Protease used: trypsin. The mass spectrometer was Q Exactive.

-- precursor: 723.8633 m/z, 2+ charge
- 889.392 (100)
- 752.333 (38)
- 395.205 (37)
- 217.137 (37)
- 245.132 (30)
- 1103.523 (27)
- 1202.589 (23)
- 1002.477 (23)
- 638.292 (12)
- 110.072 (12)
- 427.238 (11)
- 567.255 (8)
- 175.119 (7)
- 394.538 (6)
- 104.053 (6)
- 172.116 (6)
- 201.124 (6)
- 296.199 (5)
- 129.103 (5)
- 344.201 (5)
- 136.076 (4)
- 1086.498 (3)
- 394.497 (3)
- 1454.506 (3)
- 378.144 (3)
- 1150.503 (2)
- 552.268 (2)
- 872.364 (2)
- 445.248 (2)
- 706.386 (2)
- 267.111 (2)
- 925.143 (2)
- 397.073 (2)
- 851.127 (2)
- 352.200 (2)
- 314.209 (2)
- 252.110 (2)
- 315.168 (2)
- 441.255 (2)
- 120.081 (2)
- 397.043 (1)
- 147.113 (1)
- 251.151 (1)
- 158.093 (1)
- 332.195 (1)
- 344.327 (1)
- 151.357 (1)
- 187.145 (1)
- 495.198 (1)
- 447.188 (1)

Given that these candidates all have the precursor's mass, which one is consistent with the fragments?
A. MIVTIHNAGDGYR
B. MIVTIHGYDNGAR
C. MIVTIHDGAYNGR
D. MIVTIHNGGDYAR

Chosen: A (MIVTIHNAGDGYR).

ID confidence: 0.99
Explained peaks: imm. M = 104.053 | imm. H = 110.072 | imm. Y = 136.076 | y1-17 = 158.093 | y1 = 175.119 | internal VT = 201.124 | a2 = 217.137 | b2 = 245.132 | internal IH = 251.151 | internal HN = 252.110 | internal IVT-18 = 296.199 | internal IVT = 314.209 | b3 = 344.201 | internal TIH = 352.200 | y3 = 395.205 | b4-18 = 427.238 | b4 = 445.248 | y10(2+) = 552.268 | y5 = 567.255 | y6 = 638.292 | y7 = 752.333 | y8-17 = 872.364 | y8 = 889.392 | y9 = 1002.477 | y10-17 = 1086.498 | y10 = 1103.523 | y11 = 1202.589